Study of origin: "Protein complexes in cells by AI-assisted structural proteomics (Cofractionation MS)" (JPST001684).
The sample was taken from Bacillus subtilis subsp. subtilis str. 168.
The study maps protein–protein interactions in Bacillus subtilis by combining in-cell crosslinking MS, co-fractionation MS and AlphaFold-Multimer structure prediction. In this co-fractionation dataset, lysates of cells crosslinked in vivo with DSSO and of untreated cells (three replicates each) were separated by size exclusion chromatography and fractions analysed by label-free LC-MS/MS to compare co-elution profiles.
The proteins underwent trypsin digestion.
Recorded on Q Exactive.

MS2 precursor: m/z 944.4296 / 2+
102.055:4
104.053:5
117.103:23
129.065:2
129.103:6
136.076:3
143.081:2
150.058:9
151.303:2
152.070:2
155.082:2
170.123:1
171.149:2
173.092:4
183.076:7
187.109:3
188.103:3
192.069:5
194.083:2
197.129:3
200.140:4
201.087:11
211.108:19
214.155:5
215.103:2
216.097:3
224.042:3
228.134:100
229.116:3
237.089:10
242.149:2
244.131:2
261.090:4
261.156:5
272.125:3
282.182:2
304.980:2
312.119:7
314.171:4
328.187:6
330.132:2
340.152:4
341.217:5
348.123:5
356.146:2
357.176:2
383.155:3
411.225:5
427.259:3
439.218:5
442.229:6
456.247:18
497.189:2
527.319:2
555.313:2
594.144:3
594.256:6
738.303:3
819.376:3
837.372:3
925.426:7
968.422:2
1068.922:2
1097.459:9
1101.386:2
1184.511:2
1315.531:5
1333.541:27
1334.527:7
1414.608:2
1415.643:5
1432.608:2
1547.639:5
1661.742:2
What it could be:
#1 VQIDVPEEHTGSVMESM (confidence 85%)
#2 something else (confidence 15%)
Modifications: none
Chemical formula: C78H126N20O30S2
Theoretical neutral mass: 1886.8390 Da
Mass error: +3.0 ppm
Explained intensity: 59%
Cleavages seen: 6 of 16
From protein: Large ribosomal subunit assembly factor BipA (bipA, O07631)
Protein positions: 405-421
Organism: Bacillus subtilis
Precursor neutral mass: 1886.845 Da
Cleavage: one end was not made by the enzyme
Residues the ladder does not order: V1-Q2, P6-E15
Peak identities: 150.06 -> y1+ | 237.09 -> y2+ | 1333.54 -> y12+ | 1432.61 -> y13+ | 1547.64 -> y14+ | 228.13 -> b2+ | 341.22 -> b3+ | 456.25 -> b4+ | 555.31 -> b5+ | 348.12 -> y3-H2O+ | 1315.53 -> y12-H2O+ | 1414.61 -> y13-H2O+ | 211.11 -> b2-NH3+ | 439.22 -> b4-NH3+ | 200.14 -> a2+ | 527.32 -> a5+ | 187.11 -> SV internal | 197.13 -> VP internal | 214.16 -> QI-CO internal | 215.10 -> DV internal | 229.12 -> ID internal | 242.15 -> QI internal | 244.13 -> GSV internal | 261.09 -> ME internal | 328.19 -> IDV internal | 356.15 -> PEE internal | 357.18 -> QID internal | 594.26 -> PEEHT internal | 102.06 -> imm E | 104.05 -> imm M